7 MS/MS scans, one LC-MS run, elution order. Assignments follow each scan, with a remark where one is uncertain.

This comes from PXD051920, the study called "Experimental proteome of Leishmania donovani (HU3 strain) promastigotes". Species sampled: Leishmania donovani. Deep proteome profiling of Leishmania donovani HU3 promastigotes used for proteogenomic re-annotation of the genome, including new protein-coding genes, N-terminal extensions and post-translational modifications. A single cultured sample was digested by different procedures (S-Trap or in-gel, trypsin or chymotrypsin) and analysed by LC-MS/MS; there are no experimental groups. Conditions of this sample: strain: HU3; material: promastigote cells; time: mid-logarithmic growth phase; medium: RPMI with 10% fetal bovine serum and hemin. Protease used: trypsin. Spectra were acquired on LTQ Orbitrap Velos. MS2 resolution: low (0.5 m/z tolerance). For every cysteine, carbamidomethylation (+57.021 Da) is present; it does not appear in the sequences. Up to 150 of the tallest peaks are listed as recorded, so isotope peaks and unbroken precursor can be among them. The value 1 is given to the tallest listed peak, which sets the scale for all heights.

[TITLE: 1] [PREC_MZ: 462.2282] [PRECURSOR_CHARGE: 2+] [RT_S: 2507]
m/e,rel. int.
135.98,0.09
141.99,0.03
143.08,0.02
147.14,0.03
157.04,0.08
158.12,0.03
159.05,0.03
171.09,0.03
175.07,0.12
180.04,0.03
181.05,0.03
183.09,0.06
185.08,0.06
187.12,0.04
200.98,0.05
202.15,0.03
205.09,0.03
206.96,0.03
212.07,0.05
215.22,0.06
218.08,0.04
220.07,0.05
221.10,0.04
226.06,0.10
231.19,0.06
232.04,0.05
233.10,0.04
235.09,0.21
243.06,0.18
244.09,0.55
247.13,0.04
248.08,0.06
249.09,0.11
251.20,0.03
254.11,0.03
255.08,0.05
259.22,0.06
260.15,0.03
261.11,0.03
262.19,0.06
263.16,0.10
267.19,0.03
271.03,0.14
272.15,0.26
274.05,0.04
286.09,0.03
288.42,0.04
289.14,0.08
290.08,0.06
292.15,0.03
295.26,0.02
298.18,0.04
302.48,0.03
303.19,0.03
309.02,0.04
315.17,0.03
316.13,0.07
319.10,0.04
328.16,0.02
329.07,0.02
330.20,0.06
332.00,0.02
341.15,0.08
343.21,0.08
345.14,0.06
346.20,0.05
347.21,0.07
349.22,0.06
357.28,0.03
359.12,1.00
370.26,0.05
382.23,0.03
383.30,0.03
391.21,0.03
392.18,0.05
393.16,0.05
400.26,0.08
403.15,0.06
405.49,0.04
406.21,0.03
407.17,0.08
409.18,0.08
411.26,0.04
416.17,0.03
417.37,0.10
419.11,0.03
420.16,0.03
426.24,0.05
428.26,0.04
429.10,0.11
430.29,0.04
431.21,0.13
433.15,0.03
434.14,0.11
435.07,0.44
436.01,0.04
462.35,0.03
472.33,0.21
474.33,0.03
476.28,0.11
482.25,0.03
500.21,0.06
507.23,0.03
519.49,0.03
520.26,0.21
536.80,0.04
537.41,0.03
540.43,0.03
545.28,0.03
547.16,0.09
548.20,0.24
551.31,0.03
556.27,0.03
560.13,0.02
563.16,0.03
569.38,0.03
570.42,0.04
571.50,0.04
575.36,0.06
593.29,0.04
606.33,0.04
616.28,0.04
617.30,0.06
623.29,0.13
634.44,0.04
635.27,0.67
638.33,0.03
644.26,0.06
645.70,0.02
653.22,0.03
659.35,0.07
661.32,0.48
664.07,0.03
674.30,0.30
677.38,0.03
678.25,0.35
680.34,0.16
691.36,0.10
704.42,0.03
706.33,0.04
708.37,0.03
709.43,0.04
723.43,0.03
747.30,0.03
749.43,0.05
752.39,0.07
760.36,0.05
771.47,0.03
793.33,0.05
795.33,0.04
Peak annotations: 135.98: imm. Y, 157.04: y1-H2O, 175.07: y1, 271.03: b2-H2O, 272.15: y2, 289.14: b2, 359.12: y3, 434.14: b3-H2O, 435.07: b3-NH3, 436.01: b3-NH3 iso1, 472.33: y4, 547.16: b4-H2O, 548.20: b4-NH3, 635.27: y5, 795.33: y6
Top candidate: QCYISPR (confidence 95%)

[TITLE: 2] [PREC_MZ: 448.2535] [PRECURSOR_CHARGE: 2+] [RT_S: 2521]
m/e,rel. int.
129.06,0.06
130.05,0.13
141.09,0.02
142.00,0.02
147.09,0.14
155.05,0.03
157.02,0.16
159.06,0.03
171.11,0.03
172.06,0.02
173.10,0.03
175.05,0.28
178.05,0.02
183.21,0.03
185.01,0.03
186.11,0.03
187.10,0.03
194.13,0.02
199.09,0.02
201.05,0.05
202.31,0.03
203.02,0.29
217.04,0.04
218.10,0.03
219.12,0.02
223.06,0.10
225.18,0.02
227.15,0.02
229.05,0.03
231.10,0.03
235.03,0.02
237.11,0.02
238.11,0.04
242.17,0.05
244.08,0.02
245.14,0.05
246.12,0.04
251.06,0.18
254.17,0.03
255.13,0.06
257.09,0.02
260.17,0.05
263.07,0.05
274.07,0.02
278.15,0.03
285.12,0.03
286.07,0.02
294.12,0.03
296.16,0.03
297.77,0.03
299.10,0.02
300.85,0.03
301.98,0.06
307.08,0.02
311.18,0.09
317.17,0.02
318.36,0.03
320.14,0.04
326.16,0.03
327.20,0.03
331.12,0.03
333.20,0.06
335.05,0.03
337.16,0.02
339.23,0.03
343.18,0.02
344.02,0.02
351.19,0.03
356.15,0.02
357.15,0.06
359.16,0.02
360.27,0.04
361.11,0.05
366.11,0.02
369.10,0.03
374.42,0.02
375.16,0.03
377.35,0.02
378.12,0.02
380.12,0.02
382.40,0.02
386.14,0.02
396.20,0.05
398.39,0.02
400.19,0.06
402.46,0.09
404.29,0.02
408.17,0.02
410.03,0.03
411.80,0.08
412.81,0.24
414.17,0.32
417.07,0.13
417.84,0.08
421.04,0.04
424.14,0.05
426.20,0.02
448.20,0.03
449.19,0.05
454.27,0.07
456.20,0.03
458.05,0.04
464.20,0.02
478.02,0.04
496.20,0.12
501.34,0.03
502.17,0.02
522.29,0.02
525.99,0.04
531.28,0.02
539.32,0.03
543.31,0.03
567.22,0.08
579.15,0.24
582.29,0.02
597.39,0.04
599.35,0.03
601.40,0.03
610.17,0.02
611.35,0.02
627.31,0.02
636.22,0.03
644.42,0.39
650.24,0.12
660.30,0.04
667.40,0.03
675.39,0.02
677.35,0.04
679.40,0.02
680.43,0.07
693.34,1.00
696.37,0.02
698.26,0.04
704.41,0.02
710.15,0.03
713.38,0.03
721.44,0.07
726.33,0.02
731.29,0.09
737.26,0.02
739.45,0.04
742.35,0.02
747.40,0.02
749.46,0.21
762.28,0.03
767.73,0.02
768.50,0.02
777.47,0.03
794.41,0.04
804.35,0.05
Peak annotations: 130.05: y1-NH3, 147.09: y1, 175.05: a2, 185.01: b2-H2O, 203.02: b2, 260.17: y2, 359.16: y3, 636.22: b6, 693.34: y6, 731.29: b7-H2O, 749.46: b7, 794.41: y7
Top candidate: TTNGYVLK (confidence 60%)

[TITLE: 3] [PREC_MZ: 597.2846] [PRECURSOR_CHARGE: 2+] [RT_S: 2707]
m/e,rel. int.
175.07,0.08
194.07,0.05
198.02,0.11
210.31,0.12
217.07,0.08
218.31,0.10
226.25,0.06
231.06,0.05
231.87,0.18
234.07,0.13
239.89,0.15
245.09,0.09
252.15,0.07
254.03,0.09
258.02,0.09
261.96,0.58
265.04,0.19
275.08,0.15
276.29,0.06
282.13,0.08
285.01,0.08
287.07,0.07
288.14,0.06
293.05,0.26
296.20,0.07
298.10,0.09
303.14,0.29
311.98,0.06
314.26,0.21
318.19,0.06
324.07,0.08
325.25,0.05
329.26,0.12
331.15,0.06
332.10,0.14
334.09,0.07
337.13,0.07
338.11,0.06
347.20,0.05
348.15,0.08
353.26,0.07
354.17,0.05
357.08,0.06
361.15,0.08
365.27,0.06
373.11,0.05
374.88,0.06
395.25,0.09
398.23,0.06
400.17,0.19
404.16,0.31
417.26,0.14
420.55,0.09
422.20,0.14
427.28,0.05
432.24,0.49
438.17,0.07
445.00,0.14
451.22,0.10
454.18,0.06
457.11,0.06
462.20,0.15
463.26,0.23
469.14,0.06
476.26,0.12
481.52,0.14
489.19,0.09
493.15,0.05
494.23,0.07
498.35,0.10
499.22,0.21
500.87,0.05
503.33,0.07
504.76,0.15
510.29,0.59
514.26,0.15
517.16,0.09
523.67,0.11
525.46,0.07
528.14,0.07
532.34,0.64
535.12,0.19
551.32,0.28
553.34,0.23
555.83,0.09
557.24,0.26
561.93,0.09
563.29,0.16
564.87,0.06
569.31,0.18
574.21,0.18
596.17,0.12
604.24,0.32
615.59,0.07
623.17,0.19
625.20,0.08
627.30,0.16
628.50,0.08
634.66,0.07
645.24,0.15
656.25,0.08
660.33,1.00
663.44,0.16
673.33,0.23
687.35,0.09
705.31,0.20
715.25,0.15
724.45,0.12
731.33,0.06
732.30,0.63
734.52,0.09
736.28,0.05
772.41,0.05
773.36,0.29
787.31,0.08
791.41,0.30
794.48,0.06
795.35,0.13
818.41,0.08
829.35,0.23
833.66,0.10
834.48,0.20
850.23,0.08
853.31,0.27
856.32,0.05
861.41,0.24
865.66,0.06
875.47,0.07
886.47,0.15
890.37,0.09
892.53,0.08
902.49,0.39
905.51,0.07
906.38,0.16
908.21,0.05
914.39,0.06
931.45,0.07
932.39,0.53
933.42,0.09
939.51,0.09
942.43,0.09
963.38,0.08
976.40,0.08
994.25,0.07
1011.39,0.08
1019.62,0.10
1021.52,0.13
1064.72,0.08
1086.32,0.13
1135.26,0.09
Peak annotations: 175.07: y1, 234.07: a2, 245.09: b2-NH3, 261.96: b2, 287.07: y2-NH3, 432.24: y3, 462.20: b4, 503.33: y4, 523.67: y9(2+), 604.24: y5, 715.25: y6-NH3, 732.30: y6, 861.41: y7, 890.37: b8, 914.39: y8-H2O, 932.39: y8, 933.42: y8 iso1
Top candidate: FNAEQTAQER (confidence 98%)

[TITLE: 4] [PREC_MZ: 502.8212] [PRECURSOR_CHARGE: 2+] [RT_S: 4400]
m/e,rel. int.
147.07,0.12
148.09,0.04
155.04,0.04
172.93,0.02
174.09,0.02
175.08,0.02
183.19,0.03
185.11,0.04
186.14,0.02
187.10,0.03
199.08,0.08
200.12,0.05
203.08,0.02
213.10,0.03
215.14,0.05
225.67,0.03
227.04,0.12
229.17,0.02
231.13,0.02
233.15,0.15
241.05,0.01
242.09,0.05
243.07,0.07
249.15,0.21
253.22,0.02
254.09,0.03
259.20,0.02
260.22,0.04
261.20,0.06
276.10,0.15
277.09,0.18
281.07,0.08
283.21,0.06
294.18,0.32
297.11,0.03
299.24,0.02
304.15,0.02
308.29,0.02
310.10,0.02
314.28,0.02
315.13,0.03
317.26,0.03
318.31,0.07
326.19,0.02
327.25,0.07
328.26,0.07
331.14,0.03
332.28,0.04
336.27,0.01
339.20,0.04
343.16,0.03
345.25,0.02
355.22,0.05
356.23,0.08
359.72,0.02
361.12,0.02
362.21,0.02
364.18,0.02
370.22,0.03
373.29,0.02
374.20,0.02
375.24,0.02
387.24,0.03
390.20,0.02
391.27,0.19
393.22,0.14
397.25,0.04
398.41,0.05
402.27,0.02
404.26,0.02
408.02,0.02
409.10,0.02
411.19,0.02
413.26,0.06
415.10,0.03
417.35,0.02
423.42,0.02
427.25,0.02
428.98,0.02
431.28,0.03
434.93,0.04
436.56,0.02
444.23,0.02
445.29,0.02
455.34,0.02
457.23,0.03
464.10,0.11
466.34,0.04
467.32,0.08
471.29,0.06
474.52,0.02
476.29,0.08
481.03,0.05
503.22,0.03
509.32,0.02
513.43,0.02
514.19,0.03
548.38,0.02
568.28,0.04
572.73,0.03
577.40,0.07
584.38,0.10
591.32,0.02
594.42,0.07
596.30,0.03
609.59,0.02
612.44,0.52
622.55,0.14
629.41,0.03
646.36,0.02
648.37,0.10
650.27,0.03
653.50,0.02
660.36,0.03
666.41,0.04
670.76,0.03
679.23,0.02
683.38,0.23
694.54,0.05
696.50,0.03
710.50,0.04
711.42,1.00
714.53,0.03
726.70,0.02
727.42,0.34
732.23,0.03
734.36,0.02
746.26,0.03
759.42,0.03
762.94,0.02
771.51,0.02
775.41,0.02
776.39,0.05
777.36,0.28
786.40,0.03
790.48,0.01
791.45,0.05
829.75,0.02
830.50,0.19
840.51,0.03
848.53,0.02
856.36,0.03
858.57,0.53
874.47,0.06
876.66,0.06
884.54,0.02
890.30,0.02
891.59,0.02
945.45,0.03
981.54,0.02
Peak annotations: 147.07: y1, 276.10: y2-H2O, 277.09: y2-NH3, 294.18: y2, 370.22: a3, 393.22: y3, 584.38: a5, 594.42: b5-H2O, 612.44: b5, 711.42: b6, 830.50: y7-H2O or a7, 840.51: b7-H2O, 858.57: b7
Top candidate: RLQTIVFK (confidence 65%)

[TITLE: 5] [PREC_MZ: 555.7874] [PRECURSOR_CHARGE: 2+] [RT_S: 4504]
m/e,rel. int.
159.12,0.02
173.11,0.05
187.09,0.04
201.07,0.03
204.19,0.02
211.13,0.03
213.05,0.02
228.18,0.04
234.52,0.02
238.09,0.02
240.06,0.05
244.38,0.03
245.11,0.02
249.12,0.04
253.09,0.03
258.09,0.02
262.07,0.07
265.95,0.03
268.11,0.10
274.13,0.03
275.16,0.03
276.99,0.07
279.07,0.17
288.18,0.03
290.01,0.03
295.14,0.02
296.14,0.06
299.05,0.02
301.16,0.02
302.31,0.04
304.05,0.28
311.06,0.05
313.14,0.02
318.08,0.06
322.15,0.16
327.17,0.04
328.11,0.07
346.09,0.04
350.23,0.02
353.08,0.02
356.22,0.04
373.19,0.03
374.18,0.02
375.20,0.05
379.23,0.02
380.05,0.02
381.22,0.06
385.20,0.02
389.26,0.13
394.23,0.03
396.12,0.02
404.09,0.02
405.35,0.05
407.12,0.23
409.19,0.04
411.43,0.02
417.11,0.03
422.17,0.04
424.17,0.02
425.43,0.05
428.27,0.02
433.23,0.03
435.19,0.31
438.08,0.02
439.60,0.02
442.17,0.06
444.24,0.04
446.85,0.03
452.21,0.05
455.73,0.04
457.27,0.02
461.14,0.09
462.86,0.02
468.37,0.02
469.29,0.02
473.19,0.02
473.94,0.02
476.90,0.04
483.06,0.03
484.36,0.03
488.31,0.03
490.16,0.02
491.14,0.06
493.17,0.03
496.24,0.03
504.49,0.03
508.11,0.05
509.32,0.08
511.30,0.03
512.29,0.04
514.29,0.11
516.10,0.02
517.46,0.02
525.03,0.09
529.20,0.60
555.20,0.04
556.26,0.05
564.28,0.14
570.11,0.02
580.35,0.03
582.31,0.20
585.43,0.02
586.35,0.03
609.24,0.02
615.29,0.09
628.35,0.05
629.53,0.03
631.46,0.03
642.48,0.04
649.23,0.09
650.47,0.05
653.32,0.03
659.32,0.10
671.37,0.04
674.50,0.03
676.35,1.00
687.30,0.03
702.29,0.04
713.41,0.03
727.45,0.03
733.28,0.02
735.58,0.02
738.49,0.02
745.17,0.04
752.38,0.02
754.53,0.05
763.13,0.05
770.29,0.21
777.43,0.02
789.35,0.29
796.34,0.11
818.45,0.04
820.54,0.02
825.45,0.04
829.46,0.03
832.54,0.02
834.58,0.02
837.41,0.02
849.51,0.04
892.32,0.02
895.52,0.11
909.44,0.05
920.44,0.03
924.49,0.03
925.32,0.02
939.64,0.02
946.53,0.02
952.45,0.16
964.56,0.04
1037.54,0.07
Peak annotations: 159.12: b2, 304.05: b3-H2O, 318.08: y3, 322.15: b3, 407.12: a4, 435.19: b4, 529.20: y5, 564.28: b5-H2O, 582.31: b5, 659.32: y6-NH3, 676.35: y6, 789.35: y7, 952.45: y8
Top candidate: GTYIFPNGNK (confidence 95%)

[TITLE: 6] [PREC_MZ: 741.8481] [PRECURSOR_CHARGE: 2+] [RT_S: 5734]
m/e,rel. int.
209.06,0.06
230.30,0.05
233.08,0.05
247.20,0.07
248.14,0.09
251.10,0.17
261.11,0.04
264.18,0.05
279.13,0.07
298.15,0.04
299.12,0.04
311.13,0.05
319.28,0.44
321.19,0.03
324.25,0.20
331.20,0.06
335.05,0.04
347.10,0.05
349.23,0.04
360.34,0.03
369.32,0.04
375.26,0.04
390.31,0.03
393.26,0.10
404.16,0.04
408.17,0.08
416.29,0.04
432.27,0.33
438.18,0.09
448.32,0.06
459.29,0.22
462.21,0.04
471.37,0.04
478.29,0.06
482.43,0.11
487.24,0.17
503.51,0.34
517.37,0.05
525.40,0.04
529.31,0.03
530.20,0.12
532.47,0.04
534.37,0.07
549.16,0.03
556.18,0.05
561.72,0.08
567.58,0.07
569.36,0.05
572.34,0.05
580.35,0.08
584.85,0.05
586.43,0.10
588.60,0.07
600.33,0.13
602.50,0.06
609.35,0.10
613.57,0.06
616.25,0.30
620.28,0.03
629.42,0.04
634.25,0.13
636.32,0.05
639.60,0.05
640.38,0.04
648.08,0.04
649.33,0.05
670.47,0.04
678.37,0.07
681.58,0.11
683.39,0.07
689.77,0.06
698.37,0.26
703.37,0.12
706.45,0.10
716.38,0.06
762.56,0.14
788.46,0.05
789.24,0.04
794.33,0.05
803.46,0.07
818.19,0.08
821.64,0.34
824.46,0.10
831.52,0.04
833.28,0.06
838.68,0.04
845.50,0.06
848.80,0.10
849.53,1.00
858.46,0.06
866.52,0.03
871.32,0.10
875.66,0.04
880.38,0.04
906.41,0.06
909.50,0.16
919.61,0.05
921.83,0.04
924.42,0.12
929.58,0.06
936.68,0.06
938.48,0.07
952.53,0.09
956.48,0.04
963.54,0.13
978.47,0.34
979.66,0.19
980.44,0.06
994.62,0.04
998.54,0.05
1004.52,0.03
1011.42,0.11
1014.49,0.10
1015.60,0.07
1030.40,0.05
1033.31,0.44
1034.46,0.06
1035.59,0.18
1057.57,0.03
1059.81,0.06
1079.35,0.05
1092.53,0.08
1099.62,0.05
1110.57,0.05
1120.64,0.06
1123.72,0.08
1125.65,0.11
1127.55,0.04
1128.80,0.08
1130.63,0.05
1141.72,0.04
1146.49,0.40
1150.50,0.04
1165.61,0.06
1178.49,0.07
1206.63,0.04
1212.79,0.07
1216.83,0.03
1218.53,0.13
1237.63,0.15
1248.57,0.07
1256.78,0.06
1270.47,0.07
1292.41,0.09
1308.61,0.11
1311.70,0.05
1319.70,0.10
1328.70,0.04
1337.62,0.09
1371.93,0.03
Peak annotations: 248.14: y2, 319.28: y3, 324.25: b3-H2O, 432.27: y4, 487.24: b4-H2O, 503.51: y5, 602.50: y6, 616.25: b5-H2O, 634.25: b5, 703.37: b6-H2O, 762.56: y7, 831.52: y8-H2O, 849.53: y8, 978.47: y9, 979.66: y9 iso1, 1033.31: b9-H2O, 1034.46: b9-H2O iso1, 1141.72: y10, 1146.49: b10-H2O, 1308.61: a12
Top candidate: EPDYESCVAIATK (confidence 99%)

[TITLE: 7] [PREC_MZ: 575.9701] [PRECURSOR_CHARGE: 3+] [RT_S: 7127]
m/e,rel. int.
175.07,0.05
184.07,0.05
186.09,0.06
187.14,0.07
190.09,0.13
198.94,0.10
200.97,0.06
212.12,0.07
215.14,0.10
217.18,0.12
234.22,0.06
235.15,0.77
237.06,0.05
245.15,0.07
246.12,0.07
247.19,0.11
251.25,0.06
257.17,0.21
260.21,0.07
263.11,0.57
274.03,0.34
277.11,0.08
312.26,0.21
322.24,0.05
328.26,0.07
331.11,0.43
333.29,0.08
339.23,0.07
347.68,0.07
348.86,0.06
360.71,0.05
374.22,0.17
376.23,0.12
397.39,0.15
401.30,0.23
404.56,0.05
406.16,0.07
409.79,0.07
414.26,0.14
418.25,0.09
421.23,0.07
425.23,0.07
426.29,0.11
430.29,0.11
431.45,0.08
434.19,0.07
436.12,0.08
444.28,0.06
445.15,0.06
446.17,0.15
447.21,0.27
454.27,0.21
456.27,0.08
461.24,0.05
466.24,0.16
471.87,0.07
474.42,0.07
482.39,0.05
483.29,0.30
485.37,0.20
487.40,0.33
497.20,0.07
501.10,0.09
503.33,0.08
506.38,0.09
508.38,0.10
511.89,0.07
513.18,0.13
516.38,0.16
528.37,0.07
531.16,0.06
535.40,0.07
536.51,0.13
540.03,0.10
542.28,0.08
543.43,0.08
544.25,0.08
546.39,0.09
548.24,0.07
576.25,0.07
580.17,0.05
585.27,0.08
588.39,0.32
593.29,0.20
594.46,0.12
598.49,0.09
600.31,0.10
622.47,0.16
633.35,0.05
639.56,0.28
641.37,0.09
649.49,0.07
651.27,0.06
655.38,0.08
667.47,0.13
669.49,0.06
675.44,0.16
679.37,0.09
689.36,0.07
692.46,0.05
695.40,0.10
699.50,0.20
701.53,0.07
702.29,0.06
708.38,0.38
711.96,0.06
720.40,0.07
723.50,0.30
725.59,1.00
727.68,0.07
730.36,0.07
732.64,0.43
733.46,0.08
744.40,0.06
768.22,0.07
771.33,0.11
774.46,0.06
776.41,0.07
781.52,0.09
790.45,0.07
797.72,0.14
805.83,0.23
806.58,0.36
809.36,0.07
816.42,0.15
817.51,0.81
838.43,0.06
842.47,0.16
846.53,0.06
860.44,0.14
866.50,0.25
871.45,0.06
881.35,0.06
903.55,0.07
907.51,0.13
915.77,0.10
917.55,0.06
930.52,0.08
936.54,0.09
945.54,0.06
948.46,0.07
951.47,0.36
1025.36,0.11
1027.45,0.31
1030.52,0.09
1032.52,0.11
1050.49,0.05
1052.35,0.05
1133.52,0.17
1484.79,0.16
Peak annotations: 234.22: y2, 235.15: a2, 245.15: b2-H2O, 263.11: b2, 331.11: y3, 374.22: b6(2+), 376.23: b3, 430.29: y4, 593.29: y5, 708.38: y6, 723.50: y13-H2O(2+), 732.64: y13(2+), 781.52: b14-H2O(2+), 790.45: b14(2+), 809.36: y7, 842.47: b7-H2O, 860.44: b7, 866.50: y8, 917.55: b8, 1032.52: y10-H2O, 1050.49: y10, 1133.52: b10
Top candidate: YVLYHALGTDYVPSK (confidence 99%)